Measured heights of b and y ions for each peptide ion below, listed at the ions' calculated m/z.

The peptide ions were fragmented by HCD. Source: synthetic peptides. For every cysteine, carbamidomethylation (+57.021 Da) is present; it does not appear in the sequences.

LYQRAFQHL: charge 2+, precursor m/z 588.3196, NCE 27
<peaks>
m=269.161 h=41 (y2)
m=277.155 h=4 (b2)
m=397.219 h=4 (y3)
m=450.246 h=5 (y7++)
m=454.243 h=4 (b7++)
m=522.772 h=59 (b8++)
m=531.778 h=52 (y8++)
m=561.314 h=5 (b4)
m=615.325 h=4 (y5)
m=632.352 h=5 (b5)
m=771.426 h=6 (y6)
m=779.420 h=18 (b6)
m=899.485 h=13 (y7)
m=907.478 h=100 (b7)
m=1044.537 h=4 (b8)
m=1062.548 h=6 (y8)
</peaks>

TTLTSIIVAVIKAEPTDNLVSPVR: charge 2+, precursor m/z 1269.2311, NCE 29
<peaks>
m=175.119 h=19 (y1)
m=371.240 h=8 (y3)
m=417.234 h=6 (b4)
m=458.272 h=9 (y4)
m=504.266 h=6 (b5)
m=617.350 h=19 (b6)
m=730.435 h=22 (b7)
m=784.468 h=35 (y7)
m=829.503 h=15 (b8)
m=900.540 h=33 (b9)
m=904.517 h=7 (y17++)
m=961.060 h=15 (y18++)
m=999.608 h=18 (b10)
m=1061.118 h=9 (y20++)
m=1097.595 h=73 (y10)
m=1111.641 h=9 (y21++)
m=1112.693 h=9 (b11)
m=1168.183 h=7 (y22++)
m=1226.638 h=50 (y11)
m=1297.675 h=100 (y12)
m=1311.825 h=18 (b13)
m=1425.770 h=71 (y13)
m=1440.867 h=22 (b14)
m=1538.854 h=59 (y14)
m=1637.922 h=29 (y15)
m=1708.959 h=37 (y16)
m=1808.028 h=25 (y17)
m=1921.112 h=13 (y18)
</peaks>

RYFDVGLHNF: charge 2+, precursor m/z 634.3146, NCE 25
<peaks>
m=166.086 h=11 (y1)
m=280.129 h=16 (y2)
m=417.188 h=29 (y3)
m=467.240 h=2 (b3)
m=494.754 h=75 (b8++)
m=530.272 h=3 (y4)
m=551.775 h=100 (b9++)
m=582.267 h=40 (b4)
m=587.294 h=7 (y5)
m=681.336 h=8 (b5)
m=686.362 h=20 (y6)
m=738.357 h=8 (b6)
m=851.441 h=69 (b7)
m=948.457 h=2 (y8)
m=988.500 h=22 (b8)
m=1102.543 h=2 (b9)
</peaks>

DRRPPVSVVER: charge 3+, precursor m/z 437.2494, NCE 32
<peaks>
m=175.119 h=82 (y1)
m=202.119 h=1 (y3++)
m=214.622 h=13 (b3++)
m=251.653 h=3 (y4++)
m=272.135 h=3 (b2)
m=311.675 h=2 (b5++)
m=361.209 h=4 (b6++)
m=403.230 h=41 (y3)
m=404.725 h=14 (b7++)
m=428.236 h=7 (b3)
m=441.756 h=15 (y8++)
m=454.259 h=27 (b8++)
m=502.298 h=22 (y4)
m=503.793 h=28 (b9++)
m=519.806 h=14 (y9++)
m=568.315 h=50 (b10++)
m=589.330 h=100 (y5)
m=688.399 h=11 (y6)
m=882.504 h=8 (y8)
m=907.511 h=1 (b8)
</peaks>

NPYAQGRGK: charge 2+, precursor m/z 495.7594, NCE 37
<peaks>
m=147.113 h=2 (y1)
m=204.134 h=2 (y2)
m=212.103 h=7 (b2)
m=273.161 h=1 (y5++)
m=308.680 h=3 (y6++)
m=360.235 h=1 (y3)
m=375.166 h=11 (b3)
m=390.212 h=8 (y7++)
m=417.257 h=20 (y4)
m=422.707 h=1 (b8++)
m=438.738 h=40 (y8++)
m=446.203 h=2 (b4)
m=545.315 h=38 (y5)
m=616.353 h=100 (y6)
m=779.416 h=49 (y7)
m=876.469 h=10 (y8)
</peaks>

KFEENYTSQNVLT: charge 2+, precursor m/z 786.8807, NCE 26
<peaks>
m=120.066 h=3 (y1)
m=233.150 h=42 (y2)
m=276.171 h=3 (b2)
m=332.218 h=1 (y3)
m=405.213 h=5 (b3)
m=456.709 h=5 (b7++)
m=500.225 h=1 (b8++)
m=534.256 h=7 (b4)
m=564.254 h=8 (b9++)
m=621.275 h=83 (b10++)
m=648.299 h=18 (b5)
m=670.810 h=100 (b11++)
m=727.352 h=8 (b12++)
m=811.362 h=19 (b6)
m=912.410 h=25 (b7)
m=999.442 h=11 (b8)
m=1127.500 h=20 (b9)
m=1241.543 h=31 (b10)
m=1340.612 h=35 (b11)
</peaks>

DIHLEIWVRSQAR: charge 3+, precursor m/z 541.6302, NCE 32
<peaks>
m=175.119 h=5 (y1)
m=229.118 h=1 (b2)
m=358.712 h=1 (y6++)
m=366.177 h=22 (b3)
m=451.751 h=5 (y7++)
m=461.247 h=4 (y4)
m=479.261 h=3 (b4)
m=508.293 h=12 (y8++)
m=572.815 h=49 (y9++)
m=608.304 h=1 (b5)
m=629.357 h=100 (y10++)
m=689.367 h=6 (b11++)
m=697.886 h=52 (y11++)
</peaks>

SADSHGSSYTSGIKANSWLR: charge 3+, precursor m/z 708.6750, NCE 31
<peaks>
m=159.076 h=18 (b2)
m=175.119 h=28 (y1)
m=437.748 h=36 (y7++)
m=498.194 h=20 (b5)
m=555.216 h=10 (b6)
m=561.314 h=10 (y4)
m=566.317 h=9 (y10++)
m=616.841 h=10 (y11++)
m=675.357 h=32 (y5)
m=698.373 h=8 (y12++)
m=725.334 h=15 (b15++)
m=746.394 h=88 (y6)
m=785.405 h=22 (y14++)
m=813.915 h=100 (y15++)
m=874.489 h=57 (y7)
m=882.445 h=25 (y16++)
m=925.961 h=11 (y17++)
m=983.474 h=11 (y18++)
m=1131.627 h=14 (y10)
m=1137.444 h=22 (b12)
m=1250.528 h=18 (b13)
</peaks>

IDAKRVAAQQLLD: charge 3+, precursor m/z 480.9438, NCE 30
<peaks>
m=134.045 h=31 (y1)
m=229.118 h=11 (b2)
m=247.129 h=20 (y2)
m=300.155 h=3 (b3)
m=413.251 h=3 (b8++)
m=477.280 h=25 (b9++)
m=541.309 h=100 (b10++)
m=584.352 h=17 (b5)
m=597.851 h=36 (b11++)
m=654.393 h=3 (b12++)
m=664.370 h=3 (y12++)
m=683.420 h=3 (b6)
m=754.457 h=3 (b7)
m=825.494 h=3 (b8)
m=953.553 h=5 (b9)
m=1081.611 h=6 (b10)
m=1194.695 h=2 (b11)
</peaks>

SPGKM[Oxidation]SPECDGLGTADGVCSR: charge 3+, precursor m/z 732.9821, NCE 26
<peaks>
m=175.119 h=2 (y1)
m=185.092 h=5 (b2)
m=242.114 h=2 (b3)
m=262.151 h=3 (y2)
m=370.208 h=3 (b4)
m=382.671 h=2 (y7++)
m=415.689 h=2 (b8++)
m=422.182 h=13 (y3)
m=433.195 h=2 (y8++)
m=461.706 h=3 (y9++)
m=495.705 h=5 (b9++)
m=517.244 h=5 (b5)
m=518.248 h=5 (y10++)
m=521.250 h=6 (y4)
m=546.759 h=3 (y11++)
m=553.218 h=14 (b10++)
m=578.271 h=30 (y5)
m=581.729 h=29 (b11++)
m=604.272 h=10 (y12++)
m=604.276 h=10 (b6)
m=638.271 h=33 (b12++)
m=666.782 h=10 (b13++)
m=684.288 h=3 (y13++)
m=693.298 h=45 (y6)
m=701.329 h=14 (b7)
m=717.305 h=12 (b14++)
m=752.824 h=5 (b15++)
m=764.336 h=44 (y7)
m=797.335 h=6 (y15++)
m=810.337 h=7 (b16++)
m=830.371 h=10 (b8)
m=838.848 h=2 (b17++)
m=865.383 h=30 (y8)
m=922.405 h=100 (y9)
m=990.402 h=3 (b9)
m=1006.927 h=5 (y19++)
m=1035.489 h=5 (y10)
m=1092.510 h=9 (y11)
m=1105.429 h=4 (b10)
m=1162.450 h=6 (b11)
m=1207.537 h=5 (y12)
m=1275.534 h=7 (b12)
</peaks>

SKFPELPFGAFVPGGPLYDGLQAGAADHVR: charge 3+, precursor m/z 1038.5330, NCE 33
<peaks>
m=175.119 h=20 (y1)
m=216.134 h=30 (b2)
m=274.187 h=10 (y2)
m=363.203 h=37 (b3)
m=398.707 h=4 (y8++)
m=411.246 h=97 (y3)
m=460.255 h=6 (b4)
m=462.736 h=3 (y9++)
m=502.266 h=4 (b9++)
m=519.278 h=3 (y10++)
m=526.273 h=18 (y4)
m=537.785 h=6 (b10++)
m=547.789 h=6 (y11++)
m=589.298 h=8 (b5)
m=597.310 h=29 (y5)
m=611.319 h=6 (b11++)
m=660.853 h=5 (b12++)
m=668.347 h=16 (y6)
m=686.834 h=9 (y13++)
m=702.382 h=45 (b6)
m=725.369 h=82 (y7)
m=743.376 h=3 (y14++)
m=766.401 h=4 (b15++)
m=791.902 h=16 (y15++)
m=796.406 h=88 (y8)
m=820.413 h=11 (y16++)
m=848.924 h=4 (y17++)
m=897.450 h=100 (y18++)
m=924.465 h=70 (y9)
m=946.503 h=7 (b8)
m=946.984 h=8 (y19++)
m=1003.525 h=5 (b9)
m=1010.514 h=3 (b19++)
m=1020.518 h=3 (y20++)
m=1037.549 h=16 (y10)
m=1074.562 h=21 (b10)
m=1094.570 h=79 (y11)
m=1095.567 h=32 (b21++)
m=1206.608 h=8 (y24++)
m=1209.597 h=64 (y12)
m=1221.630 h=27 (b11)
m=1223.626 h=5 (b24++)
m=1320.699 h=60 (b12)
m=1372.660 h=39 (y13)
m=1376.198 h=3 (y27++)
m=1474.773 h=3 (b14)
m=1485.745 h=7 (y14)
m=1531.794 h=9 (b15)
m=1582.797 h=9 (y15)
m=1639.819 h=5 (y16)
m=1696.840 h=7 (y17)
m=1793.893 h=45 (y18)
m=1892.961 h=2 (y19)
</peaks>